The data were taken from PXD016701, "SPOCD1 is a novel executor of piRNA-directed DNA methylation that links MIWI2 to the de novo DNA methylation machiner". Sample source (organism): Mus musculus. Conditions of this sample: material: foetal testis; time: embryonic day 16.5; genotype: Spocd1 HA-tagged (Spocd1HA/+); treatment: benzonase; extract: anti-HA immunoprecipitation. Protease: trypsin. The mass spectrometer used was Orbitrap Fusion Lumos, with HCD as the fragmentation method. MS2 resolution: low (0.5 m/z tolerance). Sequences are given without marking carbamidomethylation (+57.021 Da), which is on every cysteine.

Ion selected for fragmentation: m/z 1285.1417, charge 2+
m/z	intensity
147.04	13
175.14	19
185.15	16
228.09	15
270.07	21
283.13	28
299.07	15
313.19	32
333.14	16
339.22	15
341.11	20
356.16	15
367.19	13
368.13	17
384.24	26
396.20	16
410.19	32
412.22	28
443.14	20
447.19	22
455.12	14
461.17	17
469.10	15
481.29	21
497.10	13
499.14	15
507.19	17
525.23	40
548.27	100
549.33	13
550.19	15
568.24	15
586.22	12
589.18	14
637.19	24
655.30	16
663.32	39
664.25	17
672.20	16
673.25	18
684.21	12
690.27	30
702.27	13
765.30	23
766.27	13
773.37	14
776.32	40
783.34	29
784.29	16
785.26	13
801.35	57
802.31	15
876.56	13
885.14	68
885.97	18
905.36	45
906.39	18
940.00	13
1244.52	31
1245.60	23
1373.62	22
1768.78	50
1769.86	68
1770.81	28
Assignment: LVGAASSSQPGQIEPLEELDTNSAR (prob. 99%)
Calculated mass: 2568.2667 Da | Mass error: +0.8 ppm | Backbone bonds with an ion: 16 of 24 | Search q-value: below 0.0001 | Organism: Mus musculus | Neutral mass: 2568.269 Da | Order not fixed by the main ion series: L1-G3, P10-I13, P15-E17, S23-A24
Marked peaks:
* 548.27 = y5
* 885.14 = y16++
* 801.35 = b9
* 1768.78 = y16
* 905.36 = y8
* 776.32 = y7
* 663.32 = y6
* 313.19 = a4
* 1244.52 = y11
* 783.34 = b9-H2O
* 412.22 = b5
* 384.24 = a5
* 1245.60 = y11 iso1
* 1373.62 = y12
* 447.19 = y4
* 270.07 = b3
* 481.29 = b6-H2O
* 341.11 = b4
* 175.14 = y1
* 906.39 = y8 iso1
* 673.25 = b8
* 664.25 = y6 iso1
* 185.15 = a2
* 333.14 = y3
* 655.30 = b8-H2O
* 568.24 = b7-H2O
* 228.09 = y2-H2O
* 499.14 = b6
* 802.31 = b9 iso1
* 773.37 = a9
* 940.00 = y17-H2O++
* 549.33 = y5 iso1
* 586.22 = b7